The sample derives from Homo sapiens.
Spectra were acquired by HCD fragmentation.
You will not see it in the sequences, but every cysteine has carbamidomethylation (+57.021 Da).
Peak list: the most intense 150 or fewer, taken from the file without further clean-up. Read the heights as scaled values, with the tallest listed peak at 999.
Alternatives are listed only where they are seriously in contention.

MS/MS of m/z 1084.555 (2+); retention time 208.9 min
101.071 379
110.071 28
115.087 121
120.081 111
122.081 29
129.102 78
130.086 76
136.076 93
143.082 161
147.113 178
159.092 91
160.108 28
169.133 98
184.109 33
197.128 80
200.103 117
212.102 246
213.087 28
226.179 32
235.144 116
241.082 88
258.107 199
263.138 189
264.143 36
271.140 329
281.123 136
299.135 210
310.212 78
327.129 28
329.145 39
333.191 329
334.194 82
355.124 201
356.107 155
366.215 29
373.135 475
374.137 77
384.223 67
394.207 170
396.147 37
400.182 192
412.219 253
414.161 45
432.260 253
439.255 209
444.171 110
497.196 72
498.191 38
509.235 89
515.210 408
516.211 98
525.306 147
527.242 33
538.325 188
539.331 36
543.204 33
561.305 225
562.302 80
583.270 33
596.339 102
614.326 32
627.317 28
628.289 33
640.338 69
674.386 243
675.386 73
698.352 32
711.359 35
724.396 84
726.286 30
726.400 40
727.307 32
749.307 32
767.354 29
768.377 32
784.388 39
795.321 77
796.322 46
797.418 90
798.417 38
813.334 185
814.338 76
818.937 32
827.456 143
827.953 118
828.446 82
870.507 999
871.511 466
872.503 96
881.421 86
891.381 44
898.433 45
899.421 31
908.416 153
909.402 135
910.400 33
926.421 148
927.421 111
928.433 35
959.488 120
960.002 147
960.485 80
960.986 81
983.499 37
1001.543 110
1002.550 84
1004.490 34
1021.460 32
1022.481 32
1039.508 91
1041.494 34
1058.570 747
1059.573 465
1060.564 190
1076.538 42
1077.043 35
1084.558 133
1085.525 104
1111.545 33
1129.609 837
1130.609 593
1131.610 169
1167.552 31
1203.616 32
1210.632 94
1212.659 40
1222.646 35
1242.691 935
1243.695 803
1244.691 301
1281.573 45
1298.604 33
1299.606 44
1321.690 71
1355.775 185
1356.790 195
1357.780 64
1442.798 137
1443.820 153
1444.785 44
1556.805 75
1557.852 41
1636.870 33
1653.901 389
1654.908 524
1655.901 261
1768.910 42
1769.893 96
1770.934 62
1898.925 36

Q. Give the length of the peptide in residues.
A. The peptide has 20 residues.

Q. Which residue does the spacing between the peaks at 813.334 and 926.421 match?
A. Between the peaks lies a gap of 113.087, matching leucine or isoleucine (L/I), for which the residue mass is 113.084.

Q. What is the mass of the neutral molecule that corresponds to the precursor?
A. M = (m/z − 1.00728) × 2 = 2167.095 Da.

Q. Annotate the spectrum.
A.
147.11  y1 +K
333.19  y2 +W
432.26  y3 +V
561.31  y4 +E
674.39  y5 +L
870.51  y7 +PV
1001.54  y8 +M
1058.57  y9 +G
1129.61  y10 +A
1242.69  y11 +I
1355.78  y12 +I
1442.80  y13 +S
1653.90  y15 +PN
827.46  y15²⁺
143.08  b2 +AA
271.14  b3 +Q
400.18  b4 +E
515.21  b5 +D
813.33  b8 +PNS
926.42  b9 +I
1039.51  b10 +I
1298.60  b13 +AGM
129.10  y1-H2O
130.09  y1-NH3
1636.87  y15-NH3
818.94  y15-NH3²⁺
497.20  b5-H2O
795.32  b8-H2O
908.42  b9-H2O
909.40  b9-NH3
1022.48  b10-NH3
1281.57  b13-NH3
115.09  a2
1084.56  prec²⁺
169.13  internal-PV-CO
184.11  internal-PN-CO
197.13  internal-PV
200.10  internal-AQ
212.10  internal-PN
213.09  internal-DP
258.11  internal-QE
281.12  internal-PNS-H2O
299.14  internal-PNS
310.21  internal-PVL
327.13  internal-DPN
329.15  internal-AQE
355.12  internal-QED-H2O
373.14  internal-QED
412.22  internal-PNSI
414.16  internal-DPNS
439.26  internal-PVLE
444.17  internal-AQED
525.31  internal-PNSII
538.33  internal-PVLEV
596.34  internal-PNSIIA
101.07  imm. Q
159.09  imm. W
334.19  y2+i
374.14  internal-QED+i
516.21  b5+i
539.33  internal-PVLEV+i
675.39  y5+i
796.32  b8-H2O+i
814.34  b8+i
827.95  y15²⁺+i
871.51  y7+i
910.40  b9-NH3+i
927.42  b9+i
928.43  b9+2i
1002.55  y8+i
1059.57  y9+i
1130.61  y10+i
1131.61  y10+2i
1243.70  y11+i
1244.69  y11+2i
1299.61  b13+i
1654.91  y15+i
1655.90  y15+2i

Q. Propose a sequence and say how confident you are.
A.
* AAQEDPNSIIAGMPVLEVWK, high, 99%

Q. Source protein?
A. NAD(P) transhydrogenase, mitochondrial (NNT, Q13423), residues 1015 to 1034.